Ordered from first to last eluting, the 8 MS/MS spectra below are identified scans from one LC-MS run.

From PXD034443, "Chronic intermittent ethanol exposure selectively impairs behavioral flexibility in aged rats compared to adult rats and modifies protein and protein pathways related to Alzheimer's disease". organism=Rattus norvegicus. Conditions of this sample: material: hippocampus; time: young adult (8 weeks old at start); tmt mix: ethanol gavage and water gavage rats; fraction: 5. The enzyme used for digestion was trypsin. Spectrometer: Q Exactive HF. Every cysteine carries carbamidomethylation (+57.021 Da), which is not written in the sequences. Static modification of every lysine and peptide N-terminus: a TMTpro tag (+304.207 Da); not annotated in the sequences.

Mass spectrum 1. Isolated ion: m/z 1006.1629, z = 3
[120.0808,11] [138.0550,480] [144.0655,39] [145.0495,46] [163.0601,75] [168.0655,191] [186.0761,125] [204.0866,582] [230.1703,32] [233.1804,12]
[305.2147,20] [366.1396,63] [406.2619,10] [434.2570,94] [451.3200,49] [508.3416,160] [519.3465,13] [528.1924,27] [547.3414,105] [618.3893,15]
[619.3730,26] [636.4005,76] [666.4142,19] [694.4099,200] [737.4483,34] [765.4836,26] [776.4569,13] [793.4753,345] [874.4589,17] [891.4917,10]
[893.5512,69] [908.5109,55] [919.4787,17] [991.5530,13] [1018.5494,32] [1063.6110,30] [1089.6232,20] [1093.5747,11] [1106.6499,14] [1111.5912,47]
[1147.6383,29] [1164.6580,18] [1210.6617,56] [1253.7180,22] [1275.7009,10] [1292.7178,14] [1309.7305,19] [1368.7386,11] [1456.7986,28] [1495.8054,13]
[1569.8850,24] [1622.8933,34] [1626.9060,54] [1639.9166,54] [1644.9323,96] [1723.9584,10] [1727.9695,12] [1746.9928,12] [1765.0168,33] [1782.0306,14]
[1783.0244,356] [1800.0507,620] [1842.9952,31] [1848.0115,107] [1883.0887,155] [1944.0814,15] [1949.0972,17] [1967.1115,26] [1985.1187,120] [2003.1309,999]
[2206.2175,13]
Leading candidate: EIFVVN(+1216.42)GTQGK (0.90)
What each peak is: 2003.1309 [Y1], 1800.0507 [Y0], 204.0866 [ox HexNAc], 138.0550 [ox HexNAc fragment], 793.4753 [b4], 694.4099 [b3], 168.0655 [ox HexNAc-2H2O], 508.3416 [y2], 186.0761 [ox HexNAc-H2O], 547.3414 [b2], 434.2570 [b1], 636.4005 [y3], 366.1396 [ox HexHexNAc], 908.5109 [y6], 451.3200 [y1], 144.0655 [ox HexNAc fragment], 737.4483 [y4], 1063.6110 [b7], 1147.6383 [b8-NH3], 528.1924 [ox Hex2HexNAc], 619.3730 [y3-NH3], 765.4836 [a4], 1253.7180 [y9], 305.2147 [intact tag], 1089.6232 [y8-NH3], 666.4142 [a3], 1164.6580 [b8], 618.3893 [y3-H2O], 1106.6499 [y8], 1292.7178 [b9], 519.3465 [a2], 776.4569 [y5-H2O], 2206.2175 [Y2], 120.0808 [Imm-F], 1275.7009 [b9-NH3], 406.2619 [a1], 891.4917 [y6-NH3]

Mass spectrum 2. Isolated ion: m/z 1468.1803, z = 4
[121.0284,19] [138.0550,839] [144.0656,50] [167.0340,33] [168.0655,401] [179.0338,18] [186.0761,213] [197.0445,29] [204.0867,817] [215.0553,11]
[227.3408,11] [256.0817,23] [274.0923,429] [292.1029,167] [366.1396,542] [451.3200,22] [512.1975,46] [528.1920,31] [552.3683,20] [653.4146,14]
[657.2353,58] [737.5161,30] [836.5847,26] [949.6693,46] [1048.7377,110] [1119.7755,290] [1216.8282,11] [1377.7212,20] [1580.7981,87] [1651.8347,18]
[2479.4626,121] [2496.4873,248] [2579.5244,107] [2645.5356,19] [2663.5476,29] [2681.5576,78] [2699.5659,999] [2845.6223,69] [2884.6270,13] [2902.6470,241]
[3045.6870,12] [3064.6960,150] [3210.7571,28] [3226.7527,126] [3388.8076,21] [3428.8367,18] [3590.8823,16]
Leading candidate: KVLVAPPSEEAN(+3372.19)TTK with an M+1 precursor (0.90)
What each peak is: 2699.5659 [Y1], 138.0550 [ox HexNAc fragment], 204.0867 [ox HexNAc], 366.1396 [ox HexHexNAc], 274.0923 [ox NeuAc-H2O], 168.0655 [ox HexNAc-2H2O], 1119.7755 [b5], 2496.4873 [Y0], 2902.6470 [Y2], 186.0761 [ox HexNAc-H2O], 292.1029 [ox NeuAc], 3064.6960 [Y3], 3226.7527 [Y4], 1048.7377 [b4], 2845.6223 [Y1+Fuc], 657.2353 [ox HexHexNAcNeuAc], 144.0656 [ox HexNAc fragment], 512.1975 [ox HexHexNAcFuc], 949.6693 [b3], 528.1920 [ox Hex2HexNAc], 737.5161 [b1], 836.5847 [b2], 451.3200 [y1], 3388.8076 [Y5], 1377.7212 [y10], 552.3683 [y2], 653.4146 [y3], 1216.8282 [b6]

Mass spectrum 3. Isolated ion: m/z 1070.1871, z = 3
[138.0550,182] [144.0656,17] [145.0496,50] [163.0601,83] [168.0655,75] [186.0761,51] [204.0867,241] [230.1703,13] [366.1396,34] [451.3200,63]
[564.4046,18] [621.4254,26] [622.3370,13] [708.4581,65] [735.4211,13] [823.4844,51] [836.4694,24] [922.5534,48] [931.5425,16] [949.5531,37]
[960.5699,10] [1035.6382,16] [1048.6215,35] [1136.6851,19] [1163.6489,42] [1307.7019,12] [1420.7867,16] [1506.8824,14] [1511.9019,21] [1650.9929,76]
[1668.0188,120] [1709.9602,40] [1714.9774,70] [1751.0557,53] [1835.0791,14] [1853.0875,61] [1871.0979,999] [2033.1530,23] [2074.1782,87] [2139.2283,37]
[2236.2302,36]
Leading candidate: N(+1540.53)LTIVDSGLK (0.90)
What each peak is: 1871.0979 [Y1], 204.0867 [ox HexNAc], 138.0550 [ox HexNAc fragment], 1668.0188 [Y0], 2074.1782 [Y2], 168.0655 [ox HexNAc-2H2O], 708.4581 [y4], 451.3200 [y1], 186.0761 [ox HexNAc-H2O], 823.4844 [y5], 922.5534 [y6], 2236.2302 [Y3], 366.1396 [ox HexHexNAc], 621.4254 [y3], 1136.6851 [y8], 564.4046 [y2], 144.0656 [ox HexNAc fragment], 1035.6382 [y7], 960.5699 [b6]

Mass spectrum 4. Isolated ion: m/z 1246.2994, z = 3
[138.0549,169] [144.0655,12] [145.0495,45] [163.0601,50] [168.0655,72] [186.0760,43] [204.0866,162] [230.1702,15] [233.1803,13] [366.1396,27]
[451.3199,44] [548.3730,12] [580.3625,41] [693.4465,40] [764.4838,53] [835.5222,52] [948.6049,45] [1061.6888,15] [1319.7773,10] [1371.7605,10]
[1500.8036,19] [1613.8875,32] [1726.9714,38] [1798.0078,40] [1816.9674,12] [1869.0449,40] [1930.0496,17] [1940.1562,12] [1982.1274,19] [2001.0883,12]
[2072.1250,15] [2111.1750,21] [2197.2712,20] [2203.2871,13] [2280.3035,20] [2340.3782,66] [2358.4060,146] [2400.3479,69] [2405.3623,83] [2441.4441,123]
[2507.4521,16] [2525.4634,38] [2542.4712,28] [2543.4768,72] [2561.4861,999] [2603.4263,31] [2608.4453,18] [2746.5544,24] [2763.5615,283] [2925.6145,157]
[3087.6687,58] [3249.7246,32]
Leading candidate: N(+1378.48)STKEEILAALEK (0.90)
What each peak is: 2561.4861 [Y1], 138.0549 [ox HexNAc fragment], 204.0866 [ox HexNAc], 2358.4060 [Y0], 168.0655 [ox HexNAc-2H2O], 764.4838 [y4], 835.5222 [y5], 948.6049 [y6], 451.3199 [y1], 186.0760 [ox HexNAc-H2O], 580.3625 [y2], 693.4465 [y3], 366.1396 [ox HexHexNAc], 1061.6888 [y7], 1940.1562 [y12], 144.0655 [ox HexNAc fragment], 1319.7773 [y9]

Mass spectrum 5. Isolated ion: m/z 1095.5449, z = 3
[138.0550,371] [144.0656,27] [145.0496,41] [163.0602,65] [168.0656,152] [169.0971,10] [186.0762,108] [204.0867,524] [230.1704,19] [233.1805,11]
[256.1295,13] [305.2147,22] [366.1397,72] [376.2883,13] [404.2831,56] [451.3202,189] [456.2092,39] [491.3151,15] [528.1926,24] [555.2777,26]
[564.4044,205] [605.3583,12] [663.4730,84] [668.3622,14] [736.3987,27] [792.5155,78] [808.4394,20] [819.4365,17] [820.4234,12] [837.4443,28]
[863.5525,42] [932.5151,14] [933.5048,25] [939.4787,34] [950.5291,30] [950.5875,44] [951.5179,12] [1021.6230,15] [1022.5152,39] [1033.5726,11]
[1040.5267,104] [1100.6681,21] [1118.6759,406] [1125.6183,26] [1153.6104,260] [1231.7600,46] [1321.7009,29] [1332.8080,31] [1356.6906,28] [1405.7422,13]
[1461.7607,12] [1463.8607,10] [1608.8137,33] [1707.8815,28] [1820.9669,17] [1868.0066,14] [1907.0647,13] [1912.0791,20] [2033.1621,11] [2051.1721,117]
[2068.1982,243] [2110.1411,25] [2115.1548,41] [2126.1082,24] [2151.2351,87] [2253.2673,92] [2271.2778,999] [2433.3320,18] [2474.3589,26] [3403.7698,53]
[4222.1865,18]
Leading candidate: VSN(+1216.42)MTLPASAEVLK (0.90)
What each peak is: 2271.2778 [Y1], 204.0867 [ox HexNAc], 1118.6759 [y8], 138.0550 [ox HexNAc fragment], 2068.1982 [Y0], 564.4044 [y2], 451.3202 [y1], 168.0656 [ox HexNAc-2H2O], 186.0762 [ox HexNAc-H2O], 663.4730 [y3], 792.5155 [y4], 366.1397 [ox HexHexNAc], 404.2831 [b1], 1231.7600 [y9], 950.5875 [y6], 863.5525 [y5], 456.2092 [internal-PASAE], 1332.8080 [y10], 950.5291 [b6], 837.4443 [b5], 144.0656 [ox HexNAc fragment], 736.3987 [b4], 555.2777 [internal-PASAEV], 2474.3589 [Y2], 933.5048 [b6-NH3], 528.1926 [ox Hex2HexNAc], 305.2147 [intact tag], 1100.6681 [y8-H2O], 819.4365 [b5-H2O], 491.3151 [b2], 1021.6230 [y7], 932.5151 [b6-H2O], 1405.7422 [b11], 376.2883 [a1], 256.1295 [internal-PAS], 605.3583 [b3], 820.4234 [b5-NH3], 169.0971 [internal-PA]

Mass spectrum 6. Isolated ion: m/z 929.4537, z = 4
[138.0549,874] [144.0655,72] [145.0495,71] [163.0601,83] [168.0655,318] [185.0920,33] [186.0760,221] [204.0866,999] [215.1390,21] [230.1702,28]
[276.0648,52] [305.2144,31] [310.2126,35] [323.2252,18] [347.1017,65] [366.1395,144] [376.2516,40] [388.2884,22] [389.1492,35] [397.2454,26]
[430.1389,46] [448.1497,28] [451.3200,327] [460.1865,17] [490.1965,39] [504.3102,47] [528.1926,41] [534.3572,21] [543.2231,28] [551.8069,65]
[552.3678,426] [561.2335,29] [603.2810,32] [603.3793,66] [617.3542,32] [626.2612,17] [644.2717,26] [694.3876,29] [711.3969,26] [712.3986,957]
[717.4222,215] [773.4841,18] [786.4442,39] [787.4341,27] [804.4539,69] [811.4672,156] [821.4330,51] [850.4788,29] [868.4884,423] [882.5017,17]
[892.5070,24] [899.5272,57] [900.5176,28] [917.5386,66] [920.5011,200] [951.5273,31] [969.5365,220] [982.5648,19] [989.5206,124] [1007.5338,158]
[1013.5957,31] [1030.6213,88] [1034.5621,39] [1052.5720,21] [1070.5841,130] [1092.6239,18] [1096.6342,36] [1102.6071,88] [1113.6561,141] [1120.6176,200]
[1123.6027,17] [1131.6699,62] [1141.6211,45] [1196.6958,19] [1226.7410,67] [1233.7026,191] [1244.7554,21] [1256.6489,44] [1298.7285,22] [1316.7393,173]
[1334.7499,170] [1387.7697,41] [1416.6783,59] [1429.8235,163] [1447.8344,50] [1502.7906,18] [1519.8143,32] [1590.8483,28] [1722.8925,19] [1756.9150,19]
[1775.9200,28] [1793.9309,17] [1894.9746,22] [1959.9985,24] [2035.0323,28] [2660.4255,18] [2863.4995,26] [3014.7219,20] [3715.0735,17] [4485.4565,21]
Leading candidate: AQN(+1054.37)VSILTLCDATTGVCTK (0.90)
What each peak is: 204.0866 [ox HexNAc], 712.3986 [y3], 138.0549 [ox HexNAc fragment], 552.3678 [y2], 868.4884 [y5], 451.3200 [y1], 168.0655 [ox HexNAc-2H2O], 186.0760 [ox HexNAc-H2O], 969.5365 [y6], 717.4222 [b4], 811.4672 [y4], 366.1395 [ox HexHexNAc], 1113.6561 [b8-H2O], 1070.5841 [y7], 1030.6213 [b7], 144.0655 [ox HexNAc fragment], 804.4539 [b5], 1226.7410 [b9-H2O], 917.5386 [b6], 347.1017 [internal-CDA], 1131.6699 [b8], 1416.6783 [y10], 899.5272 [b6-H2O], 276.0648 [internal-CD], 504.3102 [b2], 1141.6211 [y8], 1256.6489 [y9], 1387.7697 [b10-NH3], 528.1926 [ox Hex2HexNAc], 376.2516 [b1], 786.4442 [b5-H2O], 490.1965 [internal-TLCD], 389.1492 [internal-LCD], 1519.8143 [b11], 951.5273 [y6-H2O], 305.2144 [intact tag], 1013.5957 [b7-NH3], 850.4788 [y5-H2O], 694.3876 [y3-H2O], 1590.8483 [b12], 1775.9200 [b14-NH3], 448.1497 [internal-CDAT], 900.5176 [b6-NH3], 787.4341 [b5-NH3], 2863.4995 [Y1], 534.3572 [y2-H2O], 1052.5720 [y7-H2O], 215.1390 [internal-LT], 1244.7554 [b9], 1502.7906 [b11-NH3], 2660.4255 [Y0], 1123.6027 [y8-H2O], 460.1865 [internal-LCDA]

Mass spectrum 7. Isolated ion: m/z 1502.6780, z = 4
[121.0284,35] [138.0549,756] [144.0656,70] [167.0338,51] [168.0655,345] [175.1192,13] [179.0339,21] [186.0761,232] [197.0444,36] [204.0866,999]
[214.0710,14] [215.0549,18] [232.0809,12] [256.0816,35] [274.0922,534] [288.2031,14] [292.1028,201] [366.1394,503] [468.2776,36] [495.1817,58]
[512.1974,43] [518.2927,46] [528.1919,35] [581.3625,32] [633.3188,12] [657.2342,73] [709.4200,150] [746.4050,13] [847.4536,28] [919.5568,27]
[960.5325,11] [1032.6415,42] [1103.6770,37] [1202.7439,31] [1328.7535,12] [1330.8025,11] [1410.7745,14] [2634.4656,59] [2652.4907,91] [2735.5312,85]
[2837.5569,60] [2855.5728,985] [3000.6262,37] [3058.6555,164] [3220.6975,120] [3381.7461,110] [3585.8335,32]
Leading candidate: YLQPLLAVQFTNLTLDTEIR carrying about 3355 Da of N-glycan of unsettled composition (0.90)
What each peak is: 204.0866 [ox HexNAc], 2855.5728 [Y1], 138.0549 [ox HexNAc fragment], 274.0922 [ox NeuAc-H2O], 366.1394 [ox HexHexNAc], 168.0655 [ox HexNAc-2H2O], 186.0761 [ox HexNAc-H2O], 292.1028 [ox NeuAc], 3058.6555 [Y2], 709.4200 [b3], 3220.6975 [Y3], 2652.4907 [Y0], 657.2342 [ox HexHexNAcNeuAc], 144.0656 [ox HexNAc fragment], 518.2927 [y4], 1032.6415 [b6], 1103.6770 [b7], 468.2776 [b1], 528.1919 [ox Hex2HexNAc], 581.3625 [b2], 1202.7439 [b8], 847.4536 [y7], 919.5568 [b5], 288.2031 [y2], 746.4050 [y6], 175.1192 [y1], 633.3188 [y5], 1330.8025 [b9], 960.5325 [y8]

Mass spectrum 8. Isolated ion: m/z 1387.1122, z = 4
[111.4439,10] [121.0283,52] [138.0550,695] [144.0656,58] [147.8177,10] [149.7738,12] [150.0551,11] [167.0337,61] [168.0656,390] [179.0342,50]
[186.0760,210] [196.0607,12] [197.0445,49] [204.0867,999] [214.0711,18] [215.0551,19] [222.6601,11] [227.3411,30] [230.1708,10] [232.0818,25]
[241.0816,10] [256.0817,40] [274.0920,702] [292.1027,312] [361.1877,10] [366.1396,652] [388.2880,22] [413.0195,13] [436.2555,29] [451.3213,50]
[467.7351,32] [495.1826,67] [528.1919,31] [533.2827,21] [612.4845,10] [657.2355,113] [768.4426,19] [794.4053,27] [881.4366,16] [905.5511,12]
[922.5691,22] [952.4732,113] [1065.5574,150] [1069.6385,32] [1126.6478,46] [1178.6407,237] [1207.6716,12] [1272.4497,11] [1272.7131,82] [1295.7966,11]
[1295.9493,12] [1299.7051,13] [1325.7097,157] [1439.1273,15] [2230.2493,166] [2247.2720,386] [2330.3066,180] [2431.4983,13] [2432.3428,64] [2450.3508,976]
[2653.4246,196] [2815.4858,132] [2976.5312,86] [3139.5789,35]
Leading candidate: MTQESALIFPFLNK, glycosylated (about 3298 Da of glycan, composition uncertain) (0.90)
What each peak is: 204.0867 [ox HexNAc], 2450.3508 [Y1], 274.0920 [ox NeuAc-H2O], 138.0550 [ox HexNAc fragment], 366.1396 [ox HexHexNAc], 168.0656 [ox HexNAc-2H2O], 2247.2720 [Y0], 292.1027 [ox NeuAc], 1178.6407 [b8], 186.0760 [ox HexNAc-H2O], 2653.4246 [Y2], 1325.7097 [b9], 1065.5574 [b7], 2815.4858 [Y3], 657.2355 [ox HexHexNAcNeuAc], 952.4732 [b6], 144.0656 [ox HexNAc fragment], 451.3213 [y1], 3139.5789 [Y5], 1069.6385 [y6], 528.1919 [ox Hex2HexNAc], 436.2555 [b1], 794.4053 [b4], 922.5691 [y5], 881.4366 [b5], 1295.7966 [y8]